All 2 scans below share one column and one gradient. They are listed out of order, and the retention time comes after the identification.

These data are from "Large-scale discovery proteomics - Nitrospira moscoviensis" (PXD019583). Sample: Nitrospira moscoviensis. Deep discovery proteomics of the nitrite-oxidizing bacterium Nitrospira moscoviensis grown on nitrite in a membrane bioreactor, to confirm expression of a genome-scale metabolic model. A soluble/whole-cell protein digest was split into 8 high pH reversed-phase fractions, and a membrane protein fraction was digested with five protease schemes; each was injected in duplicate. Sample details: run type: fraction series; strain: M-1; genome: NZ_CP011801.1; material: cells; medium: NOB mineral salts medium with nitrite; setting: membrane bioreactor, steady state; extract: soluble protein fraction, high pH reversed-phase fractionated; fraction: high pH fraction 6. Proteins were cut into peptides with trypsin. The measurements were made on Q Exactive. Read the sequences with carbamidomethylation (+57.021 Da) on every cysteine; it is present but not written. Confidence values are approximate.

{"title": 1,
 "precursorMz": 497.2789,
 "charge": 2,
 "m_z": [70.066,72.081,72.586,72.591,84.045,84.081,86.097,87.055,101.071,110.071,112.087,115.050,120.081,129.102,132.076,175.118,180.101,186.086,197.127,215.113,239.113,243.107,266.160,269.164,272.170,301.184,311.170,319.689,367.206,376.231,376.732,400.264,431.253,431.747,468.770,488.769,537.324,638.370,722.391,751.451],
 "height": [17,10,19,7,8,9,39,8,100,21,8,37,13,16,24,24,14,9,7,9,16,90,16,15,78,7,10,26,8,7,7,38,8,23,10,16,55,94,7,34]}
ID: GGQITHKPR (confidence 0.99)
Annotated peaks: immonium P (70.066); immonium Q-NH3 (84.045); immonium K-NH3 (84.081); immonium L/I (86.097); a2 (87.055); immonium Q (101.071); immonium H (110.071); immonium R-NH3 (112.087); b2 (115.050); y1 (175.118); internal-GQ (186.086); a3 (215.113); internal-TH (239.113); b3 (243.107); internal-HK (266.160); y4(2+) (269.164); y2 (272.170); y5(2+) (319.689); internal-THK (367.206); y6(2+) (376.231); y3 (400.264); y7-H2O(2+) (431.253); y7-NH3(2+) (431.747); y8(2+) (468.770); parent-NH3(2+) (488.769); y4 (537.324); y5 (638.370); b7 (722.391); y6 (751.451)
RT: 20.0 min

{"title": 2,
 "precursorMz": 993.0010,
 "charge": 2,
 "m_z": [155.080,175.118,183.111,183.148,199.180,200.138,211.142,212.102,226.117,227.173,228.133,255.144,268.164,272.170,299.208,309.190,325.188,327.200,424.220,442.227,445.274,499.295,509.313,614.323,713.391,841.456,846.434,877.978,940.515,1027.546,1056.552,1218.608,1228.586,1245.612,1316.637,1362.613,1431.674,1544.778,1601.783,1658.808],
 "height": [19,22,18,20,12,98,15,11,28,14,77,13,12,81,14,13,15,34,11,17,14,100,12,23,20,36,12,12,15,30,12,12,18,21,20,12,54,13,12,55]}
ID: NLVGGIDAW(diox)SVQVDGAVPR (confidence 0.90)
Annotated peaks: y1 (175.118); a2 (200.138); b2 (228.133); y2-NH3 (255.144); internal-AVP (268.164); y2 (272.170); a3 (299.208); b3-H2O (309.190); internal-GAVP (325.188); b3 (327.200); b5-NH3 (424.220); internal-VQVD (442.227); y5 (499.295); y6 (614.323); y7 (713.391); y8 (841.456); y9 (940.515); y10 (1027.546); y11-NH3 (1228.586); y11 (1245.612); y13 (1431.674); y15 (1601.783); y16 (1658.808)
RT: 86.0 min